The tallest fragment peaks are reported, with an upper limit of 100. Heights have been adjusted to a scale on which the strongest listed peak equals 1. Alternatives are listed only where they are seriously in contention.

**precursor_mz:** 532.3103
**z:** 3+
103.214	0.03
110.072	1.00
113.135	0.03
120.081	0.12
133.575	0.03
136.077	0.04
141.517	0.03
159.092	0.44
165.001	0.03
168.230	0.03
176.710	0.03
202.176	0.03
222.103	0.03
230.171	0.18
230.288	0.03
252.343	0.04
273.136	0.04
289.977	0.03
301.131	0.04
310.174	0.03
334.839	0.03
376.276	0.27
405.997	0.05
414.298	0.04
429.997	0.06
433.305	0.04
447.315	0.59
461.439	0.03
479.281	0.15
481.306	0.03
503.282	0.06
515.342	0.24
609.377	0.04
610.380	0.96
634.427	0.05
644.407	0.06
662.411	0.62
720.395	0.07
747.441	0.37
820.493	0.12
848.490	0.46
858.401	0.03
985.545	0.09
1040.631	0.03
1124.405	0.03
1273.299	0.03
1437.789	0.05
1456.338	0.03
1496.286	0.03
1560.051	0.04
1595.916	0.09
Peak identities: 376.276 y1, 447.315 y2, 610.380 y3, 747.441 y4, 414.298 b2, 515.342 b3, 662.411 b4, 848.490 b5, 985.545 b6, 644.407 b4-18, 820.493 a5, 273.136 int(HY-28), 301.131 int(HY), 110.072 imm. H, 120.081 imm. F, 136.077 imm. Y, 159.092 imm. W, 230.171 whole tag
Matches:
* [+229.1629]-LATFWHYAK[+229.1629] (0.99)
Calculated monoisotopic mass: 1593.9073 Da
Precursor mass error: +1.1 ppm
Bond coverage: 7 of 8
Taxon: Mus musculus
Neutral mass: 1593.909 Da

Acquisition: Taxon: Mus musculus. Conditions of this sample: material: brain myelin; mixed conditions: wild type and FA2H knockout at 6, 13 and 17 months. Proteins were proteolysed with trypsin. What were the spectra measured on? LTQ Orbitrap Velos. Fragment m/z values are singly charged equivalents where a charge could be assigned, and as recorded otherwise.